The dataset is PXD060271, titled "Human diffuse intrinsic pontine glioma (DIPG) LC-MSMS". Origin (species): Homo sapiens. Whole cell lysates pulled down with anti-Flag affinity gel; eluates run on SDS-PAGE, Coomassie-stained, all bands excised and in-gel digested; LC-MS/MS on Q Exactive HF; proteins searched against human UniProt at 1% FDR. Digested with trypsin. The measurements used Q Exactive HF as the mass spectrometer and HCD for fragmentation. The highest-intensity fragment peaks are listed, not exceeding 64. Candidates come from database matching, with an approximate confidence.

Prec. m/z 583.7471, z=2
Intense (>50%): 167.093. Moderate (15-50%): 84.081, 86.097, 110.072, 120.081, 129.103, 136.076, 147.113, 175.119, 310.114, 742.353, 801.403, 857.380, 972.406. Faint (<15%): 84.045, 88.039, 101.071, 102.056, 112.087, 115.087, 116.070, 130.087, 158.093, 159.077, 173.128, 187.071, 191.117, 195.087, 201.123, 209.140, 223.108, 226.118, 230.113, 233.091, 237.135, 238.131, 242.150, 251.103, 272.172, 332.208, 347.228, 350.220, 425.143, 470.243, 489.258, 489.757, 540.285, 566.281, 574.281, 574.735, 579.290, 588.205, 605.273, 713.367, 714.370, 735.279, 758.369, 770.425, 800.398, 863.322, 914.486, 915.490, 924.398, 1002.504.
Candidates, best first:
#1 H(cam)DDYFQER | likely, 70%
#2 (cam)-HDDYFQER | long shot, 15%
These differ only in where the modification sits.
Source protein: Cleavage and polyadenylation specificity factor subunit 7 (CPSF7, Q8N684)
Protein positions: 448-455
Explained peaks for the first candidate: immonium E-H2O at 84.045; immonium D at 88.039; immonium Q at 101.071; immonium E at 102.056; immonium H at 110.072; immonium R-NH3 at 112.087; immonium F at 120.081; immonium Y at 136.076; y(1)-NH3 at 158.093; a(1) at 167.093; y(1) at 175.119; b(2) at 310.114; b(3) at 425.143; y(4) at 579.290; b(4) at 588.205; b(5) at 735.279; y(5) at 742.353; y(6) at 857.380; y(7) at 972.406